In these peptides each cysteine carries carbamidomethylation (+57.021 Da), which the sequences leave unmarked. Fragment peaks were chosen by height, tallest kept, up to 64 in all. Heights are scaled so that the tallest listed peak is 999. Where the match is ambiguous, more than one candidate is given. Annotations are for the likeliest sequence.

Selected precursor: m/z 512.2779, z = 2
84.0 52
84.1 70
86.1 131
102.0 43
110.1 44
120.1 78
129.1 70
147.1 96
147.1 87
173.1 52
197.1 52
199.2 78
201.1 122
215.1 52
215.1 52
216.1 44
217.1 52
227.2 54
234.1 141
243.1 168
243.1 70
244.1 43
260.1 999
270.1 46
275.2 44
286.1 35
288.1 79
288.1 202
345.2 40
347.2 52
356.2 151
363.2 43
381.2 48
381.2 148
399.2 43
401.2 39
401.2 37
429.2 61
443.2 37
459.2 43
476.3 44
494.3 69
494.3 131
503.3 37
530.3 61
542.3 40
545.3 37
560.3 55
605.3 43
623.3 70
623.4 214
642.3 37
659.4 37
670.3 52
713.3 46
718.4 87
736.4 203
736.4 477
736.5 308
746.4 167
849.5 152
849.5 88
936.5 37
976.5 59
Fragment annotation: y2 = 288.1, y3 = 401.2, y4 = 530.3, b2 = 260.1, b3 = 347.2, b4 = 494.3, b5 = 623.4, b6 = 736.4, b7 = 849.5, y5-18 = 659.4, y6-18 = 746.4, b2-17 = 243.1, b4-18 = 476.3, b5-18 = 605.3, b6-18 = 718.4, prec-18^2 = 503.3, imm(L/I) = 86.1, imm(F) = 120.1
Suggested sequence: KMSFEILR
Confidence: very high, 98%
Could also be: none close
Mods: none
Monoisotopic mass: 1022.5583 Da
Bond coverage: 6 of 7
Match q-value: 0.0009
Residues whose order the peaks leave open: K1-M2

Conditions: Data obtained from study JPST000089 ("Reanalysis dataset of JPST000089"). The sample was prepared from Homo sapiens. Peptides were produced with trypsin as the protease. What were the spectra measured on? TripleTOF 5600. Low-resolution MS/MS; allow 0.5 m/z on fragment masses.